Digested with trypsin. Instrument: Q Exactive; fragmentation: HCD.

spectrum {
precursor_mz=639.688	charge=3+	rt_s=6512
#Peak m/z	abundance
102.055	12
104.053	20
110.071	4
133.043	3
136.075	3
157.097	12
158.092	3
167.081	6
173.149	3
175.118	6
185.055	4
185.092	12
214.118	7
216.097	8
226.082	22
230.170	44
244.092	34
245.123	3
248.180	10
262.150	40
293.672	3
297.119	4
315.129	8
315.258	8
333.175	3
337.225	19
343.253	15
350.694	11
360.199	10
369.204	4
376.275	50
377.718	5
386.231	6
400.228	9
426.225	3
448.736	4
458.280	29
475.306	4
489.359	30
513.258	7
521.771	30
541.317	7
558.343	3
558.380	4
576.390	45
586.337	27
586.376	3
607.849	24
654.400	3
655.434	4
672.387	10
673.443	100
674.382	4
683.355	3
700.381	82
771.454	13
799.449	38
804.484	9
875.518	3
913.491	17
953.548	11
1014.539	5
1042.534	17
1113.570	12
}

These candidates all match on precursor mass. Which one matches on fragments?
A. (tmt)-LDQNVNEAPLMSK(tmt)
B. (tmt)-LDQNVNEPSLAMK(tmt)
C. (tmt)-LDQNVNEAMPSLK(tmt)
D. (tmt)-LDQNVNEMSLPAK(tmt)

Answer: C ((tmt)-LDQNVNEAMPSLK(tmt)).

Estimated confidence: very high, 99%
Peak identities:
immonium E: 102.055
immonium M: 104.053
internal PS-28: 157.097
internal PS-18: 167.081
internal PS: 185.092
internal NV: 214.118
internal DQ-28: 216.097
cleaved tag: 230.170
internal DQ: 244.092
internal NEA-18: 297.119
internal NEA: 315.129
a1: 315.258
y4^2: 337.225
b1: 343.253
y1: 376.275
b2: 458.280
y2: 489.359
a3: 558.343
y3-18: 558.380
y3: 576.390
b3: 586.337
y4-18: 655.434
a4: 672.387
y4: 673.443
b4-17: 683.355
b4: 700.381
a5: 771.454
b5: 799.449
y5: 804.484
y6: 875.518
b6: 913.491
a7: 1014.539
b7: 1042.534
b8: 1113.570